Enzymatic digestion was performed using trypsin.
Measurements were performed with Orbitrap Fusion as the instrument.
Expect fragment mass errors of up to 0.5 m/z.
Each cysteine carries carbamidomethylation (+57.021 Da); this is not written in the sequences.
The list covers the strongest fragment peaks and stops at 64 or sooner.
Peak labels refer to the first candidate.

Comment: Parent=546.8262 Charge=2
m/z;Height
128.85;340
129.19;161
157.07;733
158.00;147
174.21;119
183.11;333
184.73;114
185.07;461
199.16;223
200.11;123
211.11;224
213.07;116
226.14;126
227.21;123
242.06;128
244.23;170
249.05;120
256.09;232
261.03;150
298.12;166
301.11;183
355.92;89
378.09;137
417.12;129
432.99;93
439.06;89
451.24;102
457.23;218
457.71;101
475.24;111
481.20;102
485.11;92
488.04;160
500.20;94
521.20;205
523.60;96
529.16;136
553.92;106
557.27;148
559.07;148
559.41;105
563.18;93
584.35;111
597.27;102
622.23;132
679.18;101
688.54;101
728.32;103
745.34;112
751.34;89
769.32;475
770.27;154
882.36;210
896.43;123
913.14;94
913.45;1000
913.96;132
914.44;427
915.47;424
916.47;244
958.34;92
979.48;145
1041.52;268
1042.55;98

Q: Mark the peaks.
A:
a2: 183.11
b2: 211.11
y2: 261.03
y4: 521.20
y5: 622.23
y6-H2O: 751.34
y6: 769.32
y6 M+1: 770.27
y7: 882.36
y8: 979.48

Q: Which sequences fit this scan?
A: LPIFTFINK
Confidence in the match: 99%
Not ruled out: none in contention

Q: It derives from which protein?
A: Peptide chain release factor 3 (prfC, Q110K2), residues 138 to 146.